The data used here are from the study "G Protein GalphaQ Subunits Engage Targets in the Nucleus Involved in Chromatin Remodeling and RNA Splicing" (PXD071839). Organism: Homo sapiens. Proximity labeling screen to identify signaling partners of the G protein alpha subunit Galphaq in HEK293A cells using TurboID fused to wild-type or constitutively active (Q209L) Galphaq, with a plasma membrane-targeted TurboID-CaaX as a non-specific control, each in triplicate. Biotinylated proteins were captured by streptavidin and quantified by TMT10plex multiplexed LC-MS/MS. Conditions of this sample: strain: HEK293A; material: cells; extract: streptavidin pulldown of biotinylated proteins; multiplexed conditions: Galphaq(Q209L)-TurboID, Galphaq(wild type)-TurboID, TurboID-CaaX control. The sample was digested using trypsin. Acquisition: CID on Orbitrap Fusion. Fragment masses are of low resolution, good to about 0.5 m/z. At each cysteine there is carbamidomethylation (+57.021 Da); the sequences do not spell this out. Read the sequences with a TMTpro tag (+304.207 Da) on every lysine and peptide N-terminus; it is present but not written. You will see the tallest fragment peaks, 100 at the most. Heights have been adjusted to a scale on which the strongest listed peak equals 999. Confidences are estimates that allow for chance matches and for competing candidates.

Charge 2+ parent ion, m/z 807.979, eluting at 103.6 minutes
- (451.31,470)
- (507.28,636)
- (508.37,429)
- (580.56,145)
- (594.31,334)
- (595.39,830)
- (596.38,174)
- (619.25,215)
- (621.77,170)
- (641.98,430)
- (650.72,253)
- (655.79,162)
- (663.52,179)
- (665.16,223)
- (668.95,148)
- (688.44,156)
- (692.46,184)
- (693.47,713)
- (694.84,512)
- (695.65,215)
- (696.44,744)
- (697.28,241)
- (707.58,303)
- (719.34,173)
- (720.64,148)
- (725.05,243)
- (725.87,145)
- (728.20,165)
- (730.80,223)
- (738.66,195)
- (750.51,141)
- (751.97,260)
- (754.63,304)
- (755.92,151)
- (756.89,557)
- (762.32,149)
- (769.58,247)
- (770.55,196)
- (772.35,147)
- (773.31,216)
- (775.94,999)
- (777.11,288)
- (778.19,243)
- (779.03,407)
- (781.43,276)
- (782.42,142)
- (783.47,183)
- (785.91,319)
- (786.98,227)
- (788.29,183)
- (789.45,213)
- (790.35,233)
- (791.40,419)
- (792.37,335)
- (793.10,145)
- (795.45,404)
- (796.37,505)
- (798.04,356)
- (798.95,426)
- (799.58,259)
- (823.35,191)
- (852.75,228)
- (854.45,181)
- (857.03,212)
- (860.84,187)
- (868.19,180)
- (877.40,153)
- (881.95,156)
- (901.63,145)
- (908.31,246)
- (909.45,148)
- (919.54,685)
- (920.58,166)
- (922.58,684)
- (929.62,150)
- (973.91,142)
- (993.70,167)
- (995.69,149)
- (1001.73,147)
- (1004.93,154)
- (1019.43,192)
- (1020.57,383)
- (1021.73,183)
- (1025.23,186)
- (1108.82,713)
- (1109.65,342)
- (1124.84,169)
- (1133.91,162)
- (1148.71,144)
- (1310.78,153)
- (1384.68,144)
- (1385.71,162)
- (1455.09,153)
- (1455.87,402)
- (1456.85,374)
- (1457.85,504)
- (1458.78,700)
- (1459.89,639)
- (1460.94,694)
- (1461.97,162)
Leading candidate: SDSVLLTSGK
Reliability: 0.99
Other possibilities: none close
Formula: C58[13C]14H125N13[15N]4O23
Theoretical neutral mass: 1613.9485 Da
Bond coverage: 7 of 9
Protein: Bridge-like lipid transfer protein family member 3B (BLTP3B, A0JNW5)
Stretches of unproven order: S1-D2
Ion assignments: 451.31 -> y1 | 507.28 -> b2 | 508.37 -> y2 | 594.31 -> b3 | 595.39 -> y3 | 596.38 -> y3 13C | 693.47 -> b4 | 696.44 -> y4 | 697.28 -> y4 13C | 798.95 -> parent-H2O^2 | 901.63 -> b6-H2O | 919.54 -> b6 | 920.58 -> b6 13C | 922.58 -> y6 | 1020.57 -> b7 | 1108.82 -> y8 | 1109.65 -> y8 13C